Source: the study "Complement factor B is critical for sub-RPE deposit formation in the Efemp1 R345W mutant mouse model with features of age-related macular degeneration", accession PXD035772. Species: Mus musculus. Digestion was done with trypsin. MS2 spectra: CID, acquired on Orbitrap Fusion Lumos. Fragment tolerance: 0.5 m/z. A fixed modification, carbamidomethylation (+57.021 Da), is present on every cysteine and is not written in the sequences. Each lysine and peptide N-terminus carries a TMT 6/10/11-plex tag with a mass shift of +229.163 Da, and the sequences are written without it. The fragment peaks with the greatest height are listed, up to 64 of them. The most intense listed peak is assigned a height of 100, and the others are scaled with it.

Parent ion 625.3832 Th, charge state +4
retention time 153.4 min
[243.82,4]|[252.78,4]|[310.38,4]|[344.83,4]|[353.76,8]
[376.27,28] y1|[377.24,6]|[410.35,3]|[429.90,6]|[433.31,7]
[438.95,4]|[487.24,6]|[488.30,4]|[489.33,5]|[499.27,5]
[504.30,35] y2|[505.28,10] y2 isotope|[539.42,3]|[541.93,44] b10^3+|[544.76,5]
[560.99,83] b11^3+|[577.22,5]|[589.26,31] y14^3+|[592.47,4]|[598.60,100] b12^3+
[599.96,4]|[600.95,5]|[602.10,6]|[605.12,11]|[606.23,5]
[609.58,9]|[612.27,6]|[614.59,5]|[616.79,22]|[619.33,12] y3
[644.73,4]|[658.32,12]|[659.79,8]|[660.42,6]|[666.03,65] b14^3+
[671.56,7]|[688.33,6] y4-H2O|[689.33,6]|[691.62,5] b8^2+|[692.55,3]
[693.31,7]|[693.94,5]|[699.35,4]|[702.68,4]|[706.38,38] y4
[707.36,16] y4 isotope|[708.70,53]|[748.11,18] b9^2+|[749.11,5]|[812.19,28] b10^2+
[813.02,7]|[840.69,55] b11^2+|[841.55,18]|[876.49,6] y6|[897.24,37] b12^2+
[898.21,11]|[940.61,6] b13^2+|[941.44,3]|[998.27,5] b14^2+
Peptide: M(+15.99)KPRPIAILQGLSDQK [99%]
Modifications: oxidation on M1 | Elemental formula: C103[13C]12H199N26[15N]3O29S | Monoisotopic mass: 2497.5023 Da | Error: +0.6 ppm | Explained intensity: 66% | Cleavages seen: 9 of 15 | Protein match: Titin (Ttn, A2ASS6) | Protein positions: 2357-2372 | Species: Mus musculus | Observed mass: 2497.504 Da